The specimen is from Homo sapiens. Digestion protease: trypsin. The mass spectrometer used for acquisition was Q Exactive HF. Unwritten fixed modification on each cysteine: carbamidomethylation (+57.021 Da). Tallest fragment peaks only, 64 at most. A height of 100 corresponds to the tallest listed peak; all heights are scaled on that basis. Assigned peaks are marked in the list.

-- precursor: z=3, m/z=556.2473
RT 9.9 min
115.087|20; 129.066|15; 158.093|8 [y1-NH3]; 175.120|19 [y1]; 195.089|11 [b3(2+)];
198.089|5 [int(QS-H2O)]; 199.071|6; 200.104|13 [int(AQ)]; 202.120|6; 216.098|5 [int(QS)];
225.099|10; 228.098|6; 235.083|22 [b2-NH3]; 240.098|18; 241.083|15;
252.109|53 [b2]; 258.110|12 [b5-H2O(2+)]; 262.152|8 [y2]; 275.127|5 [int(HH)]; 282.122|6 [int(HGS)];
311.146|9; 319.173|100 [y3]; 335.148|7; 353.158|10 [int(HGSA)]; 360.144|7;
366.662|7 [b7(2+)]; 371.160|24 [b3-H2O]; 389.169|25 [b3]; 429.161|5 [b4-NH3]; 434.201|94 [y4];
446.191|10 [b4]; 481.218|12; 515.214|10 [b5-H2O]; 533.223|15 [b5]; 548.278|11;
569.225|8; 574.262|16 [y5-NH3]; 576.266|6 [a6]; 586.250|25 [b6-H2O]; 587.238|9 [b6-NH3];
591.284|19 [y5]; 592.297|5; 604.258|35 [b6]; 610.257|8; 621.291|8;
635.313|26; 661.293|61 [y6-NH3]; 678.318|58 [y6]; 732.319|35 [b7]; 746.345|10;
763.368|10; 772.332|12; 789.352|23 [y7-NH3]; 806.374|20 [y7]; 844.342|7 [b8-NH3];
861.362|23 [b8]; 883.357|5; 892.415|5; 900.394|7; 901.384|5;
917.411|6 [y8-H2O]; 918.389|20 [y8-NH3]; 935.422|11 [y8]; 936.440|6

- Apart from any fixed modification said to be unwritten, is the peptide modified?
  Yes, this peptide has citrullination on R11.

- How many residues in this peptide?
  It contains 15 residues.

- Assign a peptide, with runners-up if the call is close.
  NHHGSAQEQSR(+0.98)DGSR (confidence 0.90)

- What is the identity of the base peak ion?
  Ion: y3. m/z: 319.173. Corresponds to the last 3 residues (GSR), charge 1+.

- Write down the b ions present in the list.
  b2, b3, b4, b5, b6, b7 and b8.

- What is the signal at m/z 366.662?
  The ion at m/z 366.662 is b7(2+), corresponding to the first 7 residues (NHHGSAQ), charge 2+.